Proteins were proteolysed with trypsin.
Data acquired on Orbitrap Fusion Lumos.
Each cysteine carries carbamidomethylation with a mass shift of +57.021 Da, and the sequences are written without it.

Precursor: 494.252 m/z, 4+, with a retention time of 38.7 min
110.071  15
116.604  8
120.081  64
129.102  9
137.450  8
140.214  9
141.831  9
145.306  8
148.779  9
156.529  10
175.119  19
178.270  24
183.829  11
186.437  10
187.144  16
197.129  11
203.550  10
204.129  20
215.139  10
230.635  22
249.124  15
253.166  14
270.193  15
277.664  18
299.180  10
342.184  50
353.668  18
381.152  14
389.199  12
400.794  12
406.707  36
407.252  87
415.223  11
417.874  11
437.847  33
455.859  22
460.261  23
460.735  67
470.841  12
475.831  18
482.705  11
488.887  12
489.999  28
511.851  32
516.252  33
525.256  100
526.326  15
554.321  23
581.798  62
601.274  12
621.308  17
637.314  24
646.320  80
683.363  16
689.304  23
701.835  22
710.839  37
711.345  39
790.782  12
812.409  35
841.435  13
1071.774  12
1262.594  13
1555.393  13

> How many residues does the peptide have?
It contains 15 residues.

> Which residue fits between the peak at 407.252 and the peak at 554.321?
Subtraction gives 147.069, which matches the residue mass of phenylalanine (F) (147.068).

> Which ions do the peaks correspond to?
175.119,y1
460.261,y3
230.635,y3²⁺
353.668,y5²⁺
460.735,y7²⁺
525.256,y8²⁺
581.798,y9²⁺
646.320,y10²⁺
710.839,y11²⁺
270.193,b2
407.252,b3
204.129,b3²⁺
554.321,b4
277.664,b4²⁺
683.363,b5
342.184,b5²⁺
812.409,b6
406.707,b6²⁺
689.304,y5-NH3
516.252,y8-H2O²⁺
637.314,y10-H2O²⁺
701.835,y11-H2O²⁺
253.166,b2-NH3
526.326,a4
489.999,precursor-NH3⁴⁺
187.144,internal TI-CO
197.129,internal TI-H2O
215.139,internal TI
110.071,imm. H
120.081,imm. F
711.345,y11²⁺+i

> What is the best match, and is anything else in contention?
LRHFEELETIMDRER
Confidence: 99%